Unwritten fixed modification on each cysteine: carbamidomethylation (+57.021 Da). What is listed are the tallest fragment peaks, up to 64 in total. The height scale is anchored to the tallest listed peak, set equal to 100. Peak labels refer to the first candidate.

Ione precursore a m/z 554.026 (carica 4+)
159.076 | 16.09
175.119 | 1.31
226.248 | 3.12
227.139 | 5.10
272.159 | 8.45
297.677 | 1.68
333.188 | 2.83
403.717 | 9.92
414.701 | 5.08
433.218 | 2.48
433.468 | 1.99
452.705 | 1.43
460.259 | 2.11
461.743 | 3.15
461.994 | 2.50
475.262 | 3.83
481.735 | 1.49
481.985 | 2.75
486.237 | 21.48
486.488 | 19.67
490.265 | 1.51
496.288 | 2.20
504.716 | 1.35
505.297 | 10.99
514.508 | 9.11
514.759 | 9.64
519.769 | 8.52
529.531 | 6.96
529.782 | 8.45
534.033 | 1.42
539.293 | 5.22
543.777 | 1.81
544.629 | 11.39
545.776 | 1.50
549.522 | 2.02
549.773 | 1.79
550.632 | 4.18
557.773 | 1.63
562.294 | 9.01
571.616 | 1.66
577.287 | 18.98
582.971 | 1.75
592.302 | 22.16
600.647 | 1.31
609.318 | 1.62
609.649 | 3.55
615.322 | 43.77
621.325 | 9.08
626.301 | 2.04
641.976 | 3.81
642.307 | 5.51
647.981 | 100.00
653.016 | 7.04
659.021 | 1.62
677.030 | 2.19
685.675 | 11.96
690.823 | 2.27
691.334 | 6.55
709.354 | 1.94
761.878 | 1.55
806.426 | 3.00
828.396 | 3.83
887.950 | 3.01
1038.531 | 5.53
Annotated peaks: y1 +R 175.119; y3 +TG 333.188; y5 +AA 475.262; y6 +S 562.294; y7 +E 691.334; y8 +H 828.396; y8^2 414.701; y10 +PI 1038.531; y10^2 519.769; y15^3 577.287; y17^3 +PD 647.981; y17^4 486.237; y18^3 +I 685.675; y18^4 514.508; y19^3 +A 709.354; b2 +SA 159.076; b3 +I 272.159; b13^2 761.878; b10-H3PO4^2 539.293; precursor-H3PO4^4 529.531; precursor-H2O^4 549.522; precursor-NH3^4 549.773; y17^4 iso1 486.488; y18^4 iso1 514.759; precursor-H3PO4^4 iso1 529.782
Likeliest peptide: SAIPDTRPRT(+79.97)PIHESAATGR - 0.75; else SAIPDT(+79.97)RPRTPIHESAATGR - 0.25
Measured neutral mass: 2212.075 Da

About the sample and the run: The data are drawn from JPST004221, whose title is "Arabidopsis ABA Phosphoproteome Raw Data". The biological source of the sample is Arabidopsis thaliana. Recorded for this sample: strain: Col-0; genotype: wild type; material: shoot; treatment: abscisic acid (ABA); dose: 50 µM; time: 90 min; extract: phosphopeptide enrichment (HAMMOC). Proteins were cut into peptides with trypsin. Instrument used: Q Exactive. Fragmentation used: HCD.